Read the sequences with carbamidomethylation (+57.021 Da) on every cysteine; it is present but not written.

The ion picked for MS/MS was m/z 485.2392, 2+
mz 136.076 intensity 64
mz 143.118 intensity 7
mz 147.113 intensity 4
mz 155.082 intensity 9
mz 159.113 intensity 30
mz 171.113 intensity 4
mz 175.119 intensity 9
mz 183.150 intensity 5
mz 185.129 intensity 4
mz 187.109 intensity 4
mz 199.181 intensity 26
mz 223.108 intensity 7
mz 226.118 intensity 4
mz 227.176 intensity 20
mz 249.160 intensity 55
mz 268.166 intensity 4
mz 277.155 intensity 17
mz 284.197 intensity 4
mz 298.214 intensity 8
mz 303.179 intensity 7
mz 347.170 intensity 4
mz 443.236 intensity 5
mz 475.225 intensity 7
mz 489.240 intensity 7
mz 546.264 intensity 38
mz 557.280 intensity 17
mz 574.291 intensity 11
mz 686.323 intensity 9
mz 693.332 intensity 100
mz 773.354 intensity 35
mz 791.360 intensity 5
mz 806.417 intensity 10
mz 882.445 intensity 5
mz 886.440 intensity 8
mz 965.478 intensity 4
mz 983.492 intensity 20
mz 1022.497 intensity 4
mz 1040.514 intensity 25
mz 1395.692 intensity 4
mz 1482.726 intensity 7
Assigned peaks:
175.119: y1
303.179: y3
489.240: y5
546.264: y6
693.332: y7
347.170: y7^2
806.417: y8
277.155: b2
249.160: a2
136.076: immonium Y
Possible identities:
- YLFGGEGAR (near certain, 99%)
PTMs: none | Molecular formula: C44H64N12O13 | Monoisotopic mass: 968.4716 Da | Mass error: -8.0 ppm | Backbone bonds with an ion: 6 of 8 | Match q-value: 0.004 | Protein's organism: Sordaria macrospora | Order taken from the database: G5-E6, G7-A8

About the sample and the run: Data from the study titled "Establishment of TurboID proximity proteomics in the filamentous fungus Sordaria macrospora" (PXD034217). Taxon: Sordaria macrospora. Experimental condition: material: mycelium; medium: Sordaria Westergaard's medium with 50 nM biotin and 40 mg/L arginine; time: 4 days growth; treatment: biotin boost 10 µM, 30 min; extract: biotin affinity purification (Strep-Tactin). Enzyme used for proteolysis: trypsin. The experiment used Q Exactive HF as its mass spectrometer. The peak lists were processed by MaxQuant, which moves fragments of known charge to their 1+ m/z.